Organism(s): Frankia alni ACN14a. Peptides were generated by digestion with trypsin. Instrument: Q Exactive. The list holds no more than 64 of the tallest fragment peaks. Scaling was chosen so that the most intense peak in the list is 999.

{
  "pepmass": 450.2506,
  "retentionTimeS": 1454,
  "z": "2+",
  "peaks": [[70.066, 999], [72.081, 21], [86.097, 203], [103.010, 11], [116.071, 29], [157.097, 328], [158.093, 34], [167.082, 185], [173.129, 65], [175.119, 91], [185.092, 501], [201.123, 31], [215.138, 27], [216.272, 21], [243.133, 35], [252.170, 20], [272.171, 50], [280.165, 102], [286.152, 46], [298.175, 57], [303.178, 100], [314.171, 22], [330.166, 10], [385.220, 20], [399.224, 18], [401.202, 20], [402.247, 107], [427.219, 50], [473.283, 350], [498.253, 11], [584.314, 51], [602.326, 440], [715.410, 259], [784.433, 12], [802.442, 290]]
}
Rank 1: PSIEAVGAR (firm, 99%)
Mass error: -0.6 ppm
Matched intensity: 97%
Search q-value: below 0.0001
Measured neutral mass: 898.487 Da
Interpreted peaks: 70.066 imm. P | 72.081 imm. V | 86.097 imm. L/I | 157.097 a2 | 158.093 y1-NH3 | 167.082 b2-H2O | 173.129 int(SI-CO) | 175.119 y1 | 185.092 b2 | 201.123 int(SI) | 215.138 int(IE-CO) | 243.133 int(IE) | 280.165 b3-H2O | 286.152 y3-NH3 | 298.175 b3 | 303.178 y3 | 314.171 int(IEA) | 330.166 int(SIE) | 385.220 y4-NH3 | 399.224 a4 | 401.202 int(SIEA) | 402.247 y4 | 427.219 b4 | 473.283 y5 | 498.253 b5 | 584.314 y6-H2O | 602.326 y6 | 715.410 y7 | 784.433 y8-H2O | 802.442 y8